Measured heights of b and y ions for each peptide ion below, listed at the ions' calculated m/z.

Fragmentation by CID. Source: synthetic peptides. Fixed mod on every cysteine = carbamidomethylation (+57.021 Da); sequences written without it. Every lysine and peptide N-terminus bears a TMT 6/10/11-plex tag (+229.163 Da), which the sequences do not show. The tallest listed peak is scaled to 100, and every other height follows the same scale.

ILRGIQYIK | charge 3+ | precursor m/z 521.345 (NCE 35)
• 245.1835 ... 7 "y2++"
• 306.7234 ... 13 "b3++"
• 326.7152 ... 22 "y3++"
• 335.2341 ... 7 "b4++"
• 343.2543 ... 12 "b1"
• 376.2757 ... 82 "y1"
• 391.7761 ... 12 "b5++"
• 447.2865 ... 63 "y5++"
• 456.3383 ... 45 "b2"
• 475.7972 ... 33 "y6++"
• 489.3598 ... 68 "y2"
• 537.3371 ... 20 "b7++"
• 553.8478 ... 8 "y7++"
• 593.8791 ... 32 "b8++"
• 610.3898 ... 53 "y8++"
• 612.4395 ... 13 "b3"
• 652.4232 ... 100 "y3"
• 669.4609 ... 2 "b4"
• 780.4817 ... 10 "y4"
• 782.5450 ... 3 "b5"
• 893.5658 ... 17 "y5"
• 950.5872 ... 7 "y6"
• 1073.6669 ... 3 "b7"
• 1186.7510 ... 3 "b8"

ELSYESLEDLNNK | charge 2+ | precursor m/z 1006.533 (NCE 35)
• 359.2128 ... 15 "b1"
• 376.2757 ... 100 "y1"
• 472.2969 ... 2 "b2"
• 481.2612 ... 2 "y6++"
• 490.3187 ... 25 "y2"
• 537.8033 ... 5 "y7++"
• 559.3289 ... 9 "b3"
• 581.3193 ... 5 "y8++"
• 604.3616 ... 16 "y3"
• 645.8406 ... 17 "y9++"
• 717.4457 ... 27 "y4"
• 722.3922 ... 14 "b4"
• 727.3723 ... 25 "y10++"
• 770.8882 ... 9 "y11++"
• 827.4303 ... 20 "y12++"
• 832.4726 ... 26 "y5"
• 851.4348 ... 22 "b5"
• 938.4669 ... 21 "b6"
• 961.5152 ... 33 "y6"
• 1051.5509 ... 10 "b7"
• 1074.5992 ... 10 "y7"
• 1161.6312 ... 2 "y8"
• 1180.5935 ... 5 "b8"
• 1290.6738 ... 10 "y9"
• 1295.6205 ... 15 "b9"
• 1408.7045 ... 7 "b10"
• 1453.7372 ... 19 "y10"
• 1522.7474 ... 16 "b11"
• 1540.7693 ... 2 "y11"
• 1636.7904 ... 43 "b12"
• 1653.8533 ... 5 "y12"

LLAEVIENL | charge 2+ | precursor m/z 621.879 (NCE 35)
• 246.1448 ... 23 "y2"
• 343.2543 ... 8 "b1"
• 375.1874 ... 15 "y3"
• 456.3383 ... 12 "b2"
• 488.2715 ... 15 "y4"
• 527.3754 ... 8 "b3"
• 587.3399 ... 4 "y5"
• 656.4180 ... 15 "b4"
• 755.4865 ... 69 "b5"
• 868.5705 ... 100 "b6"
• 997.6131 ... 58 "b7"
• 1111.6560 ... 4 "b8"

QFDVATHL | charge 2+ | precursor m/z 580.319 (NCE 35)
• 221.1264 ... 1 "y4++"
• 269.1608 ... 36 "y2"
• 270.6606 ... 5 "y5++"
• 358.2288 ... 5 "b1"
• 370.2085 ... 14 "y3"
• 401.7083 ... 1 "y7++"
• 441.2456 ... 7 "y4"
• 505.2972 ... 33 "b2"
• 514.7718 ... 70 "b7++"
• 540.3140 ... 41 "y5"
• 620.3242 ... 85 "b3"
• 655.3409 ... 1 "y6"
• 719.3926 ... 26 "b4"
• 790.4297 ... 52 "b5"
• 802.4094 ... 3 "y7"
• 891.4774 ... 100 "b6"

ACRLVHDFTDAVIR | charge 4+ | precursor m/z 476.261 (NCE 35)
• 175.1190 ... 5 "y1"
• 194.1394 ... 1 "y3++"
• 229.6579 ... 1 "y4++"
• 287.1714 ... 2 "y5++"
• 288.2030 ... 23 "y2"
• 309.1732 ... 3 "b3++"
• 322.8550 ... 8 "b6+++"
• 337.6952 ... 12 "y6++"
• 361.1973 ... 100 "b7+++"
• 365.7152 ... 2 "b4++"
• 387.2714 ... 31 "y3"
• 410.2201 ... 85 "b8+++"
• 415.2494 ... 8 "b5++"
• 429.2348 ... 20 "y11+++"
• 443.9027 ... 47 "b9+++"
• 458.3085 ... 42 "y4"
• 461.2380 ... 5 "b2"
• 482.2450 ... 35 "b10+++"
• 483.7789 ... 43 "b6++"
• 505.9240 ... 21 "b11+++"
• 538.9468 ... 2 "b12+++"
• 541.2924 ... 84 "b7++"
• 573.3355 ... 64 "y5"
• 614.8265 ... 39 "b8++"
• 643.3486 ... 4 "y11++"
• 665.3504 ... 14 "b9++"
• 674.3832 ... 56 "y6"
• 722.8639 ... 18 "b10++"
• 758.3824 ... 16 "b11++"
• 807.9166 ... 4 "b12++"
• 821.4516 ... 5 "y7"

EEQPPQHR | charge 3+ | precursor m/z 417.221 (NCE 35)
• 175.1190 ... 9 "y1"
• 269.1483 ... 4 "y4++"
• 312.1779 ... 10 "y2"
• 317.6746 ... 100 "y5++"
• 359.2128 ... 7 "b1"
• 381.7039 ... 5 "y6++"
• 440.2365 ... 11 "y3"
• 446.2252 ... 2 "y7++"
• 488.2554 ... 27 "b2"
• 537.2892 ... 71 "y4"
• 538.2722 ... 19 "b7++"
• 616.3140 ... 81 "b3"
• 634.3420 ... 34 "y5"
• 938.4781 ... 1 "b6"